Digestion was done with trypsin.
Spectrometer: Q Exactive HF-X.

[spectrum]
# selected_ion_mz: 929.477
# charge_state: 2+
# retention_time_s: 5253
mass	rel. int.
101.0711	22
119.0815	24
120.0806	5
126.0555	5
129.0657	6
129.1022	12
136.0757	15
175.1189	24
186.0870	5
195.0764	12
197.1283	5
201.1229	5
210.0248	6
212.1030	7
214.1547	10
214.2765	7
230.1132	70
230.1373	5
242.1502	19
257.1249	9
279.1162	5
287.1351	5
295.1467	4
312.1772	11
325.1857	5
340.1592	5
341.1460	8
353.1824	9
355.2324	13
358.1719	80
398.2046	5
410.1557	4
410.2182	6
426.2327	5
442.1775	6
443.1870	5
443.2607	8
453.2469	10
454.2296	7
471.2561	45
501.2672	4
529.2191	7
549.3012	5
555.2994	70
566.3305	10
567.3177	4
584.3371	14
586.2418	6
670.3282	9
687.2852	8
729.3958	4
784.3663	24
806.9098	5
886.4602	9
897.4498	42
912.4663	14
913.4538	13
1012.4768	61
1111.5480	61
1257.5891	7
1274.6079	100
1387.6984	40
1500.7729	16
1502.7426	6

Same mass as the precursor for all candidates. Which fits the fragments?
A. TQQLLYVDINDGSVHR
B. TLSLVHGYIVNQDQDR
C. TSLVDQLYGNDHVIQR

A.

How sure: 0.99
Assigned peaks: y1 175.1189, y2 312.1772, y5 555.2994, y6 670.3282, y7 784.3663, y8 897.4498, y9 1012.4768, y10 1111.5480, y11 1274.6079, y12 1387.6984, y13 1500.7729, b2 230.1132, b3 358.1719, b4 471.2561, b5 584.3371, y2-NH3 295.1467, y11-NH3 1257.5891, b2-H2O 212.1030, b3-H2O 340.1592, b3-NH3 341.1460, b4-H2O 453.2469, b4-NH3 454.2296, b5-H2O 566.3305, b5-NH3 567.3177, b6-H2O 729.3958, a4 443.2607, int QL-CO 214.1547, int QL 242.1502, int QQ 257.1249, int QLL 355.2324, imm. Q 101.0711, imm. Y 136.0757